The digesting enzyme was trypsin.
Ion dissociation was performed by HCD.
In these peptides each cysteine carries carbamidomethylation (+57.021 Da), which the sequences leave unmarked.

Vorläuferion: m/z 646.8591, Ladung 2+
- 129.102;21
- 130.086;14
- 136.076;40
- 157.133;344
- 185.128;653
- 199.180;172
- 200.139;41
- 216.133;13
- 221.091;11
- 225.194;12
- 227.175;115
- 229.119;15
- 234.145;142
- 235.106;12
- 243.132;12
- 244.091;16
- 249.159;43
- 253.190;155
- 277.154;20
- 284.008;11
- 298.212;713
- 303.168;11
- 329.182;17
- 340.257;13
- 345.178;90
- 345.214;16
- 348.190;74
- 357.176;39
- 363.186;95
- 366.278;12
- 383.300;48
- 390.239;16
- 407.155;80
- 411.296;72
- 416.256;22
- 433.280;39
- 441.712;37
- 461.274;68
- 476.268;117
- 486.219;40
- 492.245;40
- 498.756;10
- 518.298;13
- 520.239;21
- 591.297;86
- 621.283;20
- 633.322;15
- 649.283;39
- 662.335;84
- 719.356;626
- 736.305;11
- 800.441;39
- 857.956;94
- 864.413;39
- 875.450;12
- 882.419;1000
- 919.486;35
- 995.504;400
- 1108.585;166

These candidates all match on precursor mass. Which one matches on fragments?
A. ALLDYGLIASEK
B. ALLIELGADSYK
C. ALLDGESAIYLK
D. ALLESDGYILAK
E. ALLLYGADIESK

Option E.

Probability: 99%
Ion assignments: y(1)-18 at 129.102, y(1)-17 at 130.086, imm. Y at 136.076, a(2) at 157.133, b(2) at 185.128, internal-LL-28 at 199.180, y(2)-18 at 216.133, internal-YG at 221.091, internal-LL at 227.175, internal-DI at 229.119, y(2) at 234.145, internal-IE at 243.132, internal-GAD at 244.091, internal-LY-28 at 249.159, internal-LY at 277.154, b(3) at 298.212, internal-LLL at 340.257, y(3)-18 at 345.178, internal-GADI at 357.176, y(3) at 363.186, a(4) at 383.300, internal-LLY at 390.239, internal-YGAD at 407.155, b(4) at 411.296, y(8)^2+ at 441.712, y(4) at 476.268, y(5) at 591.297, y(6) at 662.335, y(7) at 719.356, y(8)-18 at 864.413, y(8) at 882.419, y(9) at 995.504, y(10) at 1108.585